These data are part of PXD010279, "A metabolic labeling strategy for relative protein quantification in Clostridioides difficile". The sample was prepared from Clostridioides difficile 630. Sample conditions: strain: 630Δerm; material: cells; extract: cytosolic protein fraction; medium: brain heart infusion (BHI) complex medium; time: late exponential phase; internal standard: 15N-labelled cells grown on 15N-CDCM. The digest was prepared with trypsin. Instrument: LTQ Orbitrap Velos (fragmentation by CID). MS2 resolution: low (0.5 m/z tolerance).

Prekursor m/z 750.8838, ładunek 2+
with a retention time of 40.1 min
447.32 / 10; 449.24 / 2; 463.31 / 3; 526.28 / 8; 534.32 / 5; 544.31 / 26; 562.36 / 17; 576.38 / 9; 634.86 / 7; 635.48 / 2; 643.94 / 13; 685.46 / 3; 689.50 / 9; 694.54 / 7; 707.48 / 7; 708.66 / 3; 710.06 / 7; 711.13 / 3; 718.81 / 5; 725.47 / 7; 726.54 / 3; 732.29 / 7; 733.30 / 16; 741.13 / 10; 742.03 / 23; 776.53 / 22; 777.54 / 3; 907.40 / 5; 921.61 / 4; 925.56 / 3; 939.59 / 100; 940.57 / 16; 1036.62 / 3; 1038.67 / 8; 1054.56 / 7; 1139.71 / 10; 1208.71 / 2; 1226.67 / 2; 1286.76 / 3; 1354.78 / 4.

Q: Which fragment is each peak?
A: y4+ 447.32; y5+ 576.38; y6+ 689.50; y7+ 776.53; y8+ 939.59; y9+ 1038.67; y10+ 1139.71; y11+ 1286.76; y11++ 643.94; y12++ 694.54; b4+ 463.31; b5+ 562.36; b6+ 725.47; b8+ 925.56; b9+ 1054.56; b11+ 1226.67; b12+ 1354.78; y8-H2O+ 921.61; y11-H2O++ 634.86; y12-H2O++ 685.46; b5-H2O+ 544.31; b6-H2O+ 707.48; b9-H2O+ 1036.62; b11-H2O+ 1208.71; a5+ 534.32; precursor-H2O++ 742.03; b6-H2O+ 13C 708.66; b6+ 13C 726.54; y7+ 13C 777.54; y8+ 13C 940.57

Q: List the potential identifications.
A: ITM(+15.99)TVYSLETAQK
Confidence: high, 99%

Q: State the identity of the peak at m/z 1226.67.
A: m/z 1226.67 is due to b11+, that is, the first 11 residues (ITMTVYSLETA), charge 1+.

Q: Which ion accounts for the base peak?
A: The peak at m/z 939.59 is the ion y8+, which here means the last 8 residues (YSLETAQK), charge 1+.